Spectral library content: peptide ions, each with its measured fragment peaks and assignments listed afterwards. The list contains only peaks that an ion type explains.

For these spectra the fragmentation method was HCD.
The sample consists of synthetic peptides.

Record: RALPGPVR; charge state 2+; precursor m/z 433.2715
112.087	23	R-NH3 immonium
157.108	20	y1-H2O
158.092	18	y1-NH3
175.119	100	y1
211.118	14	b2-NH3
257.161	10	y2-NH3
274.187	57	y2
313.233	11	a3
341.230	13	b3
354.214	12	y3-NH3
424.759	38	prec-NH3^2
478.277	21	b5-NH3
495.303	85	b5
508.288	17	y5-NH3
525.314	48	y5
638.398	18	y6
709.435	28	y7
P(correct): 99%